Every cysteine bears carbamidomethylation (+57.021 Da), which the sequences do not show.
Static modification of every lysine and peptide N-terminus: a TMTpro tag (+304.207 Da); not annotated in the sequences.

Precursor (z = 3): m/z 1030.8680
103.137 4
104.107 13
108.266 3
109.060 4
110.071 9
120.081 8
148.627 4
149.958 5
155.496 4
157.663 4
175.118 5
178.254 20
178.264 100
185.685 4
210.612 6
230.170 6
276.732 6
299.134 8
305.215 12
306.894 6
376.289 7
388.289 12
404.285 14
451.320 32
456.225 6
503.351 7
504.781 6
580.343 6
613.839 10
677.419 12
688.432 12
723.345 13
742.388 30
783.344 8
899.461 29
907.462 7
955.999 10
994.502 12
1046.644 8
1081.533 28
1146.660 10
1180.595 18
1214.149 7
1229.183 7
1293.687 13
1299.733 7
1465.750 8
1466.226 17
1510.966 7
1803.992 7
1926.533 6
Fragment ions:
ion	m/z
y1	175.118
whole tag	305.215
b5 2+	613.839
y6	723.345
b8 2+	742.388
b10 2+	899.461
y8	907.462
b11 2+	955.999
y9	994.502
y10	1081.533
y11	1180.595
y12	1293.687
b8-H2O	1465.750
Interpretation: CEAKEGAEWQLVSSAISVTTCR
Confidence: 0.90
Next best: nothing close
Monoisotopic mass: 3089.5771 Da
Error: +1.6 ppm
Explained intensity: 32%
Bond coverage: 9 of 21
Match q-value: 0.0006
Source protein: Titin (Ttn, A2ASS6)
Protein positions: 32552-32573
Order not fixed by the main ion series: C1-E5, G6-E8, W9-Q10, A15-I16, S17-C21

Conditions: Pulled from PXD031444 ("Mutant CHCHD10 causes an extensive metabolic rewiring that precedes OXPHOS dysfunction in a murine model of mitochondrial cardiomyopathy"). In terms of species, the sample is from Mus musculus. Conditions of this sample: material: heart. The protease here was trypsin. How were the spectra acquired? On Orbitrap Fusion Lumos, using HCD.